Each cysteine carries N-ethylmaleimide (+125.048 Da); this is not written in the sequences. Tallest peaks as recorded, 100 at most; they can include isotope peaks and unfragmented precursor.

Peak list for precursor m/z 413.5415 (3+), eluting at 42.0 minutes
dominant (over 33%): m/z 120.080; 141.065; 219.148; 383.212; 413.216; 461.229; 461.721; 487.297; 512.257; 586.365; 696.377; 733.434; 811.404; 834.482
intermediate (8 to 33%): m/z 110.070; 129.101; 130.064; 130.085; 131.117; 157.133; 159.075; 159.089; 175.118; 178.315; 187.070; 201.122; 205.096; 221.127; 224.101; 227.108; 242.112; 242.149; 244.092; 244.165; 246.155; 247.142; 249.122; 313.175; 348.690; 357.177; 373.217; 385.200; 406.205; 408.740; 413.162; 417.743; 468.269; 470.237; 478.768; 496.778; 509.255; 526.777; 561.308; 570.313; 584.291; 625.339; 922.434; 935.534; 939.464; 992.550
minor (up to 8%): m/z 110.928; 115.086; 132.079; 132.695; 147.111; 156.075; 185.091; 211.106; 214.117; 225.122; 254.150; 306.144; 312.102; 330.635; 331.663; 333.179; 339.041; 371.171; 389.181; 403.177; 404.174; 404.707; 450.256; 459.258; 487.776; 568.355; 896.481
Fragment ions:
y8-NH3++	461.721
y7	811.404
y4	512.257
y8-H2O++	461.229
y6	696.377
y3	383.212
y5	625.339
a2	159.075
b2	187.070
y7++	406.205
y8-NH3	922.434
y8++	470.237
y1	175.118
y8	939.464
y9++	526.777
y2	246.155
Imm-H	110.070
y6++	348.690
y5++	313.175
y10++	584.291
internal DLQ	357.177
Hits:
1) ADLQDAIEHAR 0.99
Theoretical neutral mass: 1237.6051 Da
Precursor error: -2.0 ppm
Backbone bonds with an ion: 10 of 10
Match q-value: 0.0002
Protein's organism: Rhodotorula toruloides
Measured neutral mass: 1237.603 Da
Residues the ladder does not order: none
Probable second peptide in the scan: VFGTTFVSRPK [z=3] - y1 147.111, y2 244.165, b2 247.142, y4 487.297, y5 586.365, y6 733.434, y7 834.482, y8 935.534, y9 992.550

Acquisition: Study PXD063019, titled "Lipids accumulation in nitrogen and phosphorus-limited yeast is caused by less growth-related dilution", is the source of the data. The study's record names Yarrowia lipolytica and Rhodotorula toruloides. The sample: strain: IFO0880; material: cells; method: label-free data-dependent acquisition, Orbitrap Fusion Lumos. The protease used was trypsin. Precursors were fragmented using HCD.